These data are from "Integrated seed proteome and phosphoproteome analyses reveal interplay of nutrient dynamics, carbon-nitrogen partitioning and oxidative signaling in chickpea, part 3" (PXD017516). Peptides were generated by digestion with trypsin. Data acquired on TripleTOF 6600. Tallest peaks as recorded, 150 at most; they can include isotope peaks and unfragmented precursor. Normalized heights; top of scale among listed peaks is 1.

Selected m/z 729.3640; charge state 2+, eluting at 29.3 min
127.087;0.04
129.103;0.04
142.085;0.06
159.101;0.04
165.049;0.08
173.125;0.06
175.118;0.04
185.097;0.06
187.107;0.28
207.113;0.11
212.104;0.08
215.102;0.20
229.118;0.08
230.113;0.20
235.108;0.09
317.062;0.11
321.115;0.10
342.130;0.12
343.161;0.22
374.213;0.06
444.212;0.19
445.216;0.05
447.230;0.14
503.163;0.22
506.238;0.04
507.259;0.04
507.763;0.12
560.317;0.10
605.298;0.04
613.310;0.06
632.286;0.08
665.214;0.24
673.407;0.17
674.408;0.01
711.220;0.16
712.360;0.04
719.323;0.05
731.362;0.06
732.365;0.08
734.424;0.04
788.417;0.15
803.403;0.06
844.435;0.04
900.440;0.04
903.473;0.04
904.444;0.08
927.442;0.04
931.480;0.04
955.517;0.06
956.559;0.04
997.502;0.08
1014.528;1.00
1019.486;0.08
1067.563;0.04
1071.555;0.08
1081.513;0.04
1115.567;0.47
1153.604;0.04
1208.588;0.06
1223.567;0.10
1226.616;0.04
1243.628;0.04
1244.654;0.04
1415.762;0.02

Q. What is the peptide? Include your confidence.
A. DVQTPEDILNASR, 0.99

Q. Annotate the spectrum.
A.
y1 175.118
y4 447.230
y5 560.317
y6 673.407
y7 788.417
y9 1014.528
y9++ 507.763
y10 1115.567
y11 1243.628
b2 215.102
b3 343.161
b4 444.212
y8-NH3 900.440
y9-NH3 997.502
y11-NH3 1226.616
y11-H2O++ 613.310
a2 187.107
internal QT-H2O 212.104
internal DI 229.118
internal QT 230.113
internal PED 342.130
b4 isotope 445.216
y6 isotope 674.408

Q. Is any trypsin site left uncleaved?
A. Missed cleavages: none.